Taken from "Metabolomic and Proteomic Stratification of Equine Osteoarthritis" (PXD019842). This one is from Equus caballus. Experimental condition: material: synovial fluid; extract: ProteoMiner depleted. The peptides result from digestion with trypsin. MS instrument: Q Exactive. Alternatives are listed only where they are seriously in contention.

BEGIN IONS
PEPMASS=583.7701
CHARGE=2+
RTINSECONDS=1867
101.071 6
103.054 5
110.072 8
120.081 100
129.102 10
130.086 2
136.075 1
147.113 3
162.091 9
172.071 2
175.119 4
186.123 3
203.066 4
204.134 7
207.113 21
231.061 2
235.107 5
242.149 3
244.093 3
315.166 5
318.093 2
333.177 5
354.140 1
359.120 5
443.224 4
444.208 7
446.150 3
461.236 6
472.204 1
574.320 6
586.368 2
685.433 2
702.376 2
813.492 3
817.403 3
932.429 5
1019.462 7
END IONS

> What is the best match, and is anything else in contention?
FSDDQLQEGK
Reliability: 99%

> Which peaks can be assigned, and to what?
101.071,immonium Q
120.081,immonium F
129.102,y1-18
130.086,y1-17
147.113,y1
186.123,y2-18
203.066,internal SD
204.134,y2
207.113,a2
231.061,internal DD
235.107,b2
242.149,internal QL
244.093,internal DQ
315.166,y3-18
318.093,internal SDD
333.177,y3
359.120,internal DDQ
443.224,y4-18
444.208,y4-17
446.150,internal SDDQ
461.236,y4
472.204,internal DDQL
574.320,y5
702.376,y6
817.403,y7
932.429,y8
1019.462,y9

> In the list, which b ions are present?
b2.

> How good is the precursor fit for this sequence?
Theoretical m/z 583.7698; mass error +0.4 ppm.

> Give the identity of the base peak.
m/z 120.081 is labelled immonium F, which refers to the immonium ion of phenylalanine.